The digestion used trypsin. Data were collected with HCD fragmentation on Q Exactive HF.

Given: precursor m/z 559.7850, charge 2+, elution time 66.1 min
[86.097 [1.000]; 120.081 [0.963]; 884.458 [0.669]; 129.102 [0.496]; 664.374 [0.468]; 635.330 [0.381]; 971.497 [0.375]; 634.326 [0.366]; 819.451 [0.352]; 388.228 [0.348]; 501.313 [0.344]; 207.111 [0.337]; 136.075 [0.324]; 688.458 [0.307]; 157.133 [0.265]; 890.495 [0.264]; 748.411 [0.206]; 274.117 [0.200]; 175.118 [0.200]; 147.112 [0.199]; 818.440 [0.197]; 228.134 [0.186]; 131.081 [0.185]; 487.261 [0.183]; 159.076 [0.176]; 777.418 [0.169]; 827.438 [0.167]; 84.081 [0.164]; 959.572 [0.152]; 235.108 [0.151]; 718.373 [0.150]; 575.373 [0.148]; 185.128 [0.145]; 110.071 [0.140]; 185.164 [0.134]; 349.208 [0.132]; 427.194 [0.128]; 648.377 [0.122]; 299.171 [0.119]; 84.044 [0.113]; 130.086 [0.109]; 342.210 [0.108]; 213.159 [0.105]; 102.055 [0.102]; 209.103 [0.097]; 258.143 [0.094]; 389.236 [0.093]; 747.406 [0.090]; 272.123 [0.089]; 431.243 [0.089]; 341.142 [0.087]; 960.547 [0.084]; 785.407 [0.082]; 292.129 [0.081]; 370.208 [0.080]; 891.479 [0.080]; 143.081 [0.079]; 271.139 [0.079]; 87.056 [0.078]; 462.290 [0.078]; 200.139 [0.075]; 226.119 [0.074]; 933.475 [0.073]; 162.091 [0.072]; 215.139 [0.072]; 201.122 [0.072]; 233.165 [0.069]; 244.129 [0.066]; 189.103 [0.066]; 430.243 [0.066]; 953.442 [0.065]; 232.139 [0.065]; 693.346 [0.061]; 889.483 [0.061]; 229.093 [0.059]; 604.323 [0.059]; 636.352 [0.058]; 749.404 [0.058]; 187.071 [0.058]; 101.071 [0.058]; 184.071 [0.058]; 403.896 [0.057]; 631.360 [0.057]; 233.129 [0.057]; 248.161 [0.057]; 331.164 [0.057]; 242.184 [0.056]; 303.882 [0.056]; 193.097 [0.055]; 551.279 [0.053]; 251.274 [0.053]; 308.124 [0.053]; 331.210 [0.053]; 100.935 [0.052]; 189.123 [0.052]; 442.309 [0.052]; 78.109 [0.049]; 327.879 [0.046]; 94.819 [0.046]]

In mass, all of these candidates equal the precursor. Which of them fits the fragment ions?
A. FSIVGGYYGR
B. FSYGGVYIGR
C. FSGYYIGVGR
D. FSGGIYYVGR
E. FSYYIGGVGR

Option C: FSGYYIGVGR. The b and y ion matches total 5 for A, 6 for B, 11 for C, 8 for D and 7 for E.

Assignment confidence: secure, 99%
Matched peaks: imm. L/I 86.097, imm. F 120.081, imm. Y 136.075, y1 175.118, a2 207.111, y2 232.139, b2 235.108, b3-H2O 274.117, b3 292.129, internal SGY 308.124, y3 331.210, y4 388.228, y5 501.313, y6 664.374, y7 827.438, y8 884.458, y9 971.497